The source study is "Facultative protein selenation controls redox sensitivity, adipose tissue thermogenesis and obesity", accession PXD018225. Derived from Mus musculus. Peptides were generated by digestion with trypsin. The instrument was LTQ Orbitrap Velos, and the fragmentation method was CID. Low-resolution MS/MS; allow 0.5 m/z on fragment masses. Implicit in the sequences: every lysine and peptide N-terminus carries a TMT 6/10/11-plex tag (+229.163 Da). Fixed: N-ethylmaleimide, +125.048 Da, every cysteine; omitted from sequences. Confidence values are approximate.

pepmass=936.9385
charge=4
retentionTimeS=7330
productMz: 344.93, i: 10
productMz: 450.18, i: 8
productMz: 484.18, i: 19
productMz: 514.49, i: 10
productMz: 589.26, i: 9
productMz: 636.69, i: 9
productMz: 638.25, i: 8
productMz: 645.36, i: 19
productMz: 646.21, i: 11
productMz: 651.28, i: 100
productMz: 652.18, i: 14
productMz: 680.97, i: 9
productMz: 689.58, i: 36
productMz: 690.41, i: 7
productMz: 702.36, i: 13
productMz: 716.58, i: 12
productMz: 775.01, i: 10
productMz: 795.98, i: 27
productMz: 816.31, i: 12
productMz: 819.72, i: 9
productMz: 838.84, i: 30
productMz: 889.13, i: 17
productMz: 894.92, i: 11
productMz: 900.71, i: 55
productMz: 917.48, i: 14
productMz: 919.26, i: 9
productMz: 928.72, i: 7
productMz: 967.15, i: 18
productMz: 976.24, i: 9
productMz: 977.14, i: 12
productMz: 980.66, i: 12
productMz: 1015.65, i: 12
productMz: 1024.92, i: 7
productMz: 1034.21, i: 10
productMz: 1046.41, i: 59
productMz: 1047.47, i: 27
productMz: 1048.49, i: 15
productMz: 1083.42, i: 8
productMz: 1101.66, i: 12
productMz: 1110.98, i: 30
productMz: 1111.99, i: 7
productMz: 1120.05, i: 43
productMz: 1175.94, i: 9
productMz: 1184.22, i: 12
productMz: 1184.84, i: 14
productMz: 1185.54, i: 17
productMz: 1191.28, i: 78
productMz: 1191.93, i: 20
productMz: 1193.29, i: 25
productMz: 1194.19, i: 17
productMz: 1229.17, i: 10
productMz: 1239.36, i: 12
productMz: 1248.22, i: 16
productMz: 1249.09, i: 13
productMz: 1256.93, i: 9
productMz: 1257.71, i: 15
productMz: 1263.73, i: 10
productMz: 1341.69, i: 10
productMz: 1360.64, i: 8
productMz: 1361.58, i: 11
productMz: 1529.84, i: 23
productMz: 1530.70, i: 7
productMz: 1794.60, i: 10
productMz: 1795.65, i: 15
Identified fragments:
* 344.93 = y5^2
* 589.26 = b2
* 651.28 = y16^3
* 680.97 = b9^2
* 689.58 = y17^3
* 702.36 = b3
* 795.98 = y20^3
* 816.31 = b4
* 819.72 = y21^3
* 838.84 = y22^3
* 900.71 = y23^3
* 917.48 = b5
* 967.15 = y16-H2O^2
* 976.24 = y16^2
* 977.14 = y25^3
* 1046.41 = b6
* 1047.47 = b6 M+1
* 1110.98 = y19-H2O^2 or y19-NH3^2
* 1184.22 = y20-H2O^2
* 1191.28 = b28^3
* 1193.29 = y20^2
* 1248.22 = y22-H2O^2
* 1256.93 = y22^2
* 1360.64 = b9
* 1794.60 = b13
Proposed sequence: MCINTEWGAFGDDGSLEDIRTEFDRELDR, probability 90%
Modifications: only the fixed ones; Precursor error: +5.7 ppm; Intensity explained: 56%; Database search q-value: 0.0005; Protein's organism: Mus musculus; Observed mass: 3743.725 Da; Stretches of unproven order: M1-C2, F10-D12, G14-D24, R25-D28